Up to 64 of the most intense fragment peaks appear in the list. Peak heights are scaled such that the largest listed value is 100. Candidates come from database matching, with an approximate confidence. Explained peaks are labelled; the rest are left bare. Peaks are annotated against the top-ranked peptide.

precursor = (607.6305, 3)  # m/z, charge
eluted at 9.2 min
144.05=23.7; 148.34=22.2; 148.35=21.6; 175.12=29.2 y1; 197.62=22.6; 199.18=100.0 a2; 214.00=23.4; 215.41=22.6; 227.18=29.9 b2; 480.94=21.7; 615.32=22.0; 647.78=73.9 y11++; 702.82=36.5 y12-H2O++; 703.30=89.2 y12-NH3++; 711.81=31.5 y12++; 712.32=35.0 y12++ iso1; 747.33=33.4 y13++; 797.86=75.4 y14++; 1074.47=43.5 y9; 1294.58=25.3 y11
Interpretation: LLTAQGYSDSSEEKHR (prob. 0.90)
Monoisotopic mass: 1819.8701 Da; Share of listed intensity explained: 77%; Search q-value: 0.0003

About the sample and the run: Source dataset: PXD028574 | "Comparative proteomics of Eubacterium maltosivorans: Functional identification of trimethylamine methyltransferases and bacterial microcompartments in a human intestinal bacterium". Material from Eubacterium maltosivorans was analysed. Conditions of this sample: material: cells; medium: basal medium with 2.5 g/L peptone and 2.5 g/L yeast extract; treatment: carnitine; dose: 20 mM; time: late exponential phase. Digestion of the proteins employed trypsin. Precursors were fragmented using HCD; instrument: Orbitrap Exploris 480.